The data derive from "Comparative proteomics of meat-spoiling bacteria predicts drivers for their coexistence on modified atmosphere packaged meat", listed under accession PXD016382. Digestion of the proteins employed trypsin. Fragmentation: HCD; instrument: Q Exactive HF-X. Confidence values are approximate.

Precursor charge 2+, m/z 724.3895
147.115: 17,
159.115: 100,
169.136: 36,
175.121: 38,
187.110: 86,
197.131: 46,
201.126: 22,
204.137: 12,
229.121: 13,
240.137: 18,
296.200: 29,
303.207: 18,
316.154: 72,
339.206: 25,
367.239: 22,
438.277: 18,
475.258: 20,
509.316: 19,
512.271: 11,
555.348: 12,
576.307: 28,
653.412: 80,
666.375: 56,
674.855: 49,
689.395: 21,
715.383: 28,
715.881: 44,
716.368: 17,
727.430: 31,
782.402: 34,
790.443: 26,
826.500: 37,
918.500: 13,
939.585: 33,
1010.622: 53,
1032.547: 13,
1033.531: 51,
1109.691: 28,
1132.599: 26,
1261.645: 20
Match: VPVEEIDSTFRR (0.99)
Modified residues: none; Formula: C63H102N18O21; Calculated monoisotopic mass: 1446.7467 Da; Measured neutral mass: 1446.764 Da; Residues whose order the peaks leave open: E5-D7, S8-R11
Marked peaks: {"169.136": "a2", "175.121": "y1", "197.131": "b2", "296.200": "b3", "316.154": "int IDS", "512.271": "y8++", "666.375": "y5", "674.855": "y11++", "715.383": "parent-H2O++", "715.881": "parent-NH3++", "782.402": "b7"}
Likely also present: AAPVVAIVGRPNVGK (2+, m/z 724.45): y1 147.115, y2 204.137, b3 240.137, y3 303.207, b4 339.206, b5 438.277, b6 509.316, y7 727.430, y8 826.500, y9 939.585, y10 1010.622, y11 1109.691